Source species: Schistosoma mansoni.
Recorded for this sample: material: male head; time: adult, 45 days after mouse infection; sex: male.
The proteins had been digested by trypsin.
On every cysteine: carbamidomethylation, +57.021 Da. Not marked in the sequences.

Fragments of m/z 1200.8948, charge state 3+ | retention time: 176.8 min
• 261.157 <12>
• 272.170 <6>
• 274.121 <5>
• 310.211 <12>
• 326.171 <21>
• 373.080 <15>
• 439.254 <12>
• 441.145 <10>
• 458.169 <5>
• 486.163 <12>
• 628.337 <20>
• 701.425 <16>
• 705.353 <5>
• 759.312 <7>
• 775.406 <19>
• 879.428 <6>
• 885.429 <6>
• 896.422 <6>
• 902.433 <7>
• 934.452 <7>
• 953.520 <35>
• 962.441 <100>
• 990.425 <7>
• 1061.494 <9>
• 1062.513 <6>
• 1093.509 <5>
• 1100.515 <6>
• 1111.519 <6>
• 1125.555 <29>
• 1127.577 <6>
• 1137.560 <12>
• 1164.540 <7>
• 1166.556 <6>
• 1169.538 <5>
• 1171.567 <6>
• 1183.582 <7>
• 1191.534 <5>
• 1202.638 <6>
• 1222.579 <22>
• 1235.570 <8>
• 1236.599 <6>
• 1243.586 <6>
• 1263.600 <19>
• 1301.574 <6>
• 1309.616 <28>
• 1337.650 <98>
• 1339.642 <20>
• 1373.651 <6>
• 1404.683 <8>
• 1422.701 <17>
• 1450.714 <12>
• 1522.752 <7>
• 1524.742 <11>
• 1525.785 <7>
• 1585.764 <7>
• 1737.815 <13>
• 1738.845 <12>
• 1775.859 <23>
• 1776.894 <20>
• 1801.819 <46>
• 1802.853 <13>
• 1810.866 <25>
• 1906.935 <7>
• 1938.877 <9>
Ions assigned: y(6) 705.35; y(8) 962.44; y(9) 1061.49; y(11) 1263.60; b(9) 990.43; b(22)++ 1169.54; y(16)-H2O++ 934.45; b(11)-CH4SO 1111.52
ID: HEAFSLSM[+15.9949]ANAGPNTNGSQFFITTVPCSWLDGK
Probability correct: 60%
Runners-up: something unlisted (prob. 40%)